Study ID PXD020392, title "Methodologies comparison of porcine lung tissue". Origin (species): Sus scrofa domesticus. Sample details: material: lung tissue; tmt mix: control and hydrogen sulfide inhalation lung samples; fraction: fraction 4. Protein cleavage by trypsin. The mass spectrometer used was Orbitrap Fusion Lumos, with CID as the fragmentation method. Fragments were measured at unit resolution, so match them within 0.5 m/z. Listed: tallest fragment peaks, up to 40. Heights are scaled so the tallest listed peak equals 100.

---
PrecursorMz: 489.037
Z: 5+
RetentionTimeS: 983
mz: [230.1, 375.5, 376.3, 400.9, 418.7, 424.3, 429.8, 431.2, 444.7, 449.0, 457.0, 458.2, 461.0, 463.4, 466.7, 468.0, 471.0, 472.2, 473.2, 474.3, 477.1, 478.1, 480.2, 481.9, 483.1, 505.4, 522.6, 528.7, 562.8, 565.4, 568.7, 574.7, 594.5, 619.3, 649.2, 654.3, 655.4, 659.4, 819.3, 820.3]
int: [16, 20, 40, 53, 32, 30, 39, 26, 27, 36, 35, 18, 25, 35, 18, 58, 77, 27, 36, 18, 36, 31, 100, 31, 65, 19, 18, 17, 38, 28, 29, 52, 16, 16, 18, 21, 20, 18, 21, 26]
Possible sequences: {"(tmt)-DRVEEEHEDESHAGSEK(tmt)": "99%"}
Modified residues: a TMT 6/10/11-plex tag on the N-terminus and a TMT 6/10/11-plex tag on K17 | Elemental formula: C94[13C]8H159N27[15N]2O40 | Intensity explained: 20% | Bonds covered: 7 of 16 | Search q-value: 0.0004 | Protein: Vasculin (GPBP1, A0A8D0ZIC6)
Matched peaks: 376.3 is y_1, 505.4 is y_2, 649.2 is y_4, 659.4 is y_10(2+), 562.8 is b_7(2+), 418.7 is b_8(3+), 457.0 is b_9(3+), 574.7 is b_12(3+)